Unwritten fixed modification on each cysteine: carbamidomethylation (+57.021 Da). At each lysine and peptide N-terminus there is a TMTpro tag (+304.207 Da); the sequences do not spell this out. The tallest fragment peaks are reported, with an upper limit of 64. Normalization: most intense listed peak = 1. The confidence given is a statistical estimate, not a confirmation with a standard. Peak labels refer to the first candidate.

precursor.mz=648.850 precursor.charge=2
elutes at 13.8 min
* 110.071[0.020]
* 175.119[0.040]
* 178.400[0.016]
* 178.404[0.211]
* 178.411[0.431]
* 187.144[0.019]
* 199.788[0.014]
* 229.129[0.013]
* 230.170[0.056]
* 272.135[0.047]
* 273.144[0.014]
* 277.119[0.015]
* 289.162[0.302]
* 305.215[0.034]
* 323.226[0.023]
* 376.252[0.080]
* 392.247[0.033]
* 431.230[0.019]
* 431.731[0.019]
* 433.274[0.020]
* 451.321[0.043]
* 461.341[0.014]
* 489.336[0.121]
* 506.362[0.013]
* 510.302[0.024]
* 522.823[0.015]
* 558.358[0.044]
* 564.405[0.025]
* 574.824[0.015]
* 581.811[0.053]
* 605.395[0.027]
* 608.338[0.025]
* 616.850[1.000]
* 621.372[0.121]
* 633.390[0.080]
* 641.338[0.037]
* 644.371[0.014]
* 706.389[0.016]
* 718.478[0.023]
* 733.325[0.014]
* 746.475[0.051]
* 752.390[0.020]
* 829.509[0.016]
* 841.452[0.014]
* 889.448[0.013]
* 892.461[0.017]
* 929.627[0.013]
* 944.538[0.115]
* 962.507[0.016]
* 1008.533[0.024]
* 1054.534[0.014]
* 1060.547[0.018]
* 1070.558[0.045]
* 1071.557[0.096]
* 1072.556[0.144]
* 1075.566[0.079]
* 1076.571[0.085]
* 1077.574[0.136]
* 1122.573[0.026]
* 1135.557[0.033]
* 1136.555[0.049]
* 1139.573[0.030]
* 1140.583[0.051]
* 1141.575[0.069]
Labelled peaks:
y1 +R	175.119
y2 +N	289.162
b1 +S	392.247
b3 +LQ	633.390
b4 +L	746.475
b6 +M[Oxidation]D	1008.533
b7 +N	1122.573
y2-NH3	272.135
y7-CH4SO	841.452
b5-CH4SO	829.509
b6-CH4SO	944.538
a3	605.395
a4	718.478
p-CH4SO++	616.850
whole tag	305.215
Top hit: SLQLM[Oxidation]DNR (0.90)
PTMs: oxidation on M5
Calculated mass: 1295.6828 Da
Protein: Dedicator of cytokinesis protein 5 (DOCK5, Q9H7D0)
Measured neutral mass: 1295.685 Da

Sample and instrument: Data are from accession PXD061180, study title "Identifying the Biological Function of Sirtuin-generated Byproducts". Sample organism: Homo sapiens. Sample details: strain: HCT116; material: cell lysate; extract: soluble fraction after 48-58 °C heat gradient; multiplexed treatments: water control, O-acetyl-ADP-ribose, ADP-ribose, nicotinamide, NAD, AMP (1 mM each). Enzyme used for proteolysis: trypsin. Precursors were fragmented using HCD; instrument: Orbitrap Fusion Lumos.